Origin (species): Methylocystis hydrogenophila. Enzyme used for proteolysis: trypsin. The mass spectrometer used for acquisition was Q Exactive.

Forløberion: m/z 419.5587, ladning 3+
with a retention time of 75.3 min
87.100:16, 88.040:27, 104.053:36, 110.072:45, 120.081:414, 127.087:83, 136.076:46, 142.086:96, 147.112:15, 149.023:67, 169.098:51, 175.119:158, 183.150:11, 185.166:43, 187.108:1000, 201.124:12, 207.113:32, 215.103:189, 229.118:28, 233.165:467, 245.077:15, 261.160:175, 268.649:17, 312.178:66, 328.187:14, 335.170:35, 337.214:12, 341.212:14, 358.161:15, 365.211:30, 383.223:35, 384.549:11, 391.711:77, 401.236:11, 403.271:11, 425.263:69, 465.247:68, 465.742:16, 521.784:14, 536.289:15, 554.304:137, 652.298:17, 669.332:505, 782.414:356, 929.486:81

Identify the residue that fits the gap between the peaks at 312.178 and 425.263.
For a gap of 113.085, the match is leucine or isoleucine (L/I), with residue mass 113.084.

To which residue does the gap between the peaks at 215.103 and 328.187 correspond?
For a gap of 113.084, the match is leucine or isoleucine (L/I), with residue mass 113.084.

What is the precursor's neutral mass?
1255.654 Da. Working: subtract the proton mass 1.00728 from the m/z, then multiply by 3.

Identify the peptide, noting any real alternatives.
- DVLFIDEIHR: 99%

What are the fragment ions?
- a_1, 88.040
- immonium H, 110.072
- immonium F, 120.081
- y_1, 175.119
- a_2, 187.108
- int(ID-CO), 201.124
- b_2, 215.103
- int(ID), 229.118
- int(LF-CO), 233.165
- int(DE), 245.077
- int(LF), 261.160
- y_4-H2O 2+, 268.649
- y_2, 312.178
- b_3, 328.187
- y_5 2+, 335.170
- int(IDE), 358.161
- y_6 2+, 391.711
- y_3, 425.263
- y_7 2+, 465.247
- y_8 2+, 521.784
- y_4-H2O, 536.289
- y_4, 554.304
- y_5, 669.332
- y_6, 782.414
- y_7, 929.486

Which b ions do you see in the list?
b2 and b3.

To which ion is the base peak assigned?
That peak, m/z 187.108, is a_2: the first 2 residues (DV), charge 1+, minus CO.